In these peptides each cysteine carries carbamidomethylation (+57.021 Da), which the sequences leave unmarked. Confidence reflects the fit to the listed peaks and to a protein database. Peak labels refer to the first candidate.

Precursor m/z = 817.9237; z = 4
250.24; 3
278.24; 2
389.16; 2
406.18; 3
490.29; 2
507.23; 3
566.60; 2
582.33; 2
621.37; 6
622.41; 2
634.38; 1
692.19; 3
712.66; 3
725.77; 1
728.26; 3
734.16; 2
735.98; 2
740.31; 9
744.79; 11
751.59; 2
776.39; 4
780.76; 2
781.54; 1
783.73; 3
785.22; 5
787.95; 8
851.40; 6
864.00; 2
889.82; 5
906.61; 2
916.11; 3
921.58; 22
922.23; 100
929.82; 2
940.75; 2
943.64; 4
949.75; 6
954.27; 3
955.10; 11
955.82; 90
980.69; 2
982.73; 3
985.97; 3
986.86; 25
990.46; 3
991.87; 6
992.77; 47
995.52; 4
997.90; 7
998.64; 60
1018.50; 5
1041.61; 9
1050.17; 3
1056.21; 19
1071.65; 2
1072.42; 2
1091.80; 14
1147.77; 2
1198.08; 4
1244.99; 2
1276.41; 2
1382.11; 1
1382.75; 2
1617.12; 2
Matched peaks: 250.24 (a2); 406.18 (b3); 621.37 (y5); 622.41 (y5 13C); 776.39 (b7); 921.58 (y25+++); 955.10 (y26+++); 982.73 (y8); 992.77 (b27-H2O+++); 998.64 (b27+++); 1041.61 (b28+++)
Hits:
* NYQTPDGVNVPKVLQPYMGGKTFLPFTKE, probability 0.90
Formula: C151H230N36O43S
Calculated mass: 3267.6638 Da
Precursor mass error: +0.6 ppm
Source protein: Serine--tRNA ligase, cytoplasmic (SPAC29A4.15, O14018)
Taxon: Schizosaccharomyces pombe
Measured neutral mass: 3267.666 Da
Order not shown by the fragments: N1-Q3, P5-G7, V8-K21, T22-L24, P25-T27

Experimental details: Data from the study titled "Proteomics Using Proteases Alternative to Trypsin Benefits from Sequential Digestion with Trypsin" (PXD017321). The origin of the sample is Schizosaccharomyces pombe OY26. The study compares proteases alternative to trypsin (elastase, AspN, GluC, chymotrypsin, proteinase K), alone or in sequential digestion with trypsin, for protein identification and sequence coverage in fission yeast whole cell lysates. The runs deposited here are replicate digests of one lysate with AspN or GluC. Sample conditions: strain: oy26; material: whole cell lysate; extract: in-gel digest with GluC. Peptides were produced with Glu-C as the protease. Acquisition details: instrument LTQ Orbitrap Elite, fragmentation CID. MS2 resolution: low (0.5 m/z tolerance).